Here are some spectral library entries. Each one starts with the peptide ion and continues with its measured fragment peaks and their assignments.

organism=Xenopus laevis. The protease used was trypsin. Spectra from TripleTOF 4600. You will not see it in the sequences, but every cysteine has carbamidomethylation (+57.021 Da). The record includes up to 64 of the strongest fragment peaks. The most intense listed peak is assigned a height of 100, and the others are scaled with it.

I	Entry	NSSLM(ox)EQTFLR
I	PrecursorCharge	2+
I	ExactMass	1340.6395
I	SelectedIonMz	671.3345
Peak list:
'202.103': 11
'229.109': 10
'238.139': 8
'253.111': 11
'271.108': 24 [b3-H2O+]
'280.136': 13
'413.226': 10
'427.178': 10
'430.226': 10
'471.200': 13
'506.257': 10
'536.320': 20 [y4+]
'548.209': 10
'569.276': 10
'664.385': 10 [y5+]
'665.388': 23
'775.408': 10 [y6-H2O+]
'793.432': 75 [y6+]
'803.359': 11
'809.403': 7
'819.474': 10
'826.878': 7
'828.480': 7
'849.436': 7
'876.463': 47 [y7-CH4SO+]
'877.879': 7
'904.448': 7
'922.402': 15
'940.464': 52 [y7+]
'973.465': 7
'989.545': 7
'990.562': 14
'1011.473': 7
'1040.485': 7
'1053.557': 17 [y8+]
'1063.517': 13
'1076.585': 20 [y9-CH4SO+]
'1078.603': 7
'1091.636': 10
'1093.574': 7
'1113.543': 10
'1122.591': 7 [y9-H2O+]
'1140.591': 37 [y9+]
'1227.611': 8 [y10+]
'1237.539': 7
'1341.669': 100 [precursor+]
Posterior probability: 0.99

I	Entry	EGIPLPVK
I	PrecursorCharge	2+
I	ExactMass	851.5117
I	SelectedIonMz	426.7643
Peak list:
'211.145': 7 [int IP]
'246.188': 2
'254.152': 19
'272.156': 2 [a3+]
'282.140': 2 [b3-H2O+]
'300.153': 3 [b3+]
'308.199': 3 [int PLP]
'325.225': 4 [y3-H2O+]
'343.237': 77 [y3+]
'379.198': 9 [b4-H2O+]
'407.265': 5 [int PLPV]
'456.319': 22 [y4+]
'492.287': 5 [b5-H2O+]
'523.273': 1
'553.373': 48 [y5+]
'553.375': 100
'666.446': 3 [y6+]
'723.479': 5 [y7+]
'834.526': 4
Posterior probability: 0.99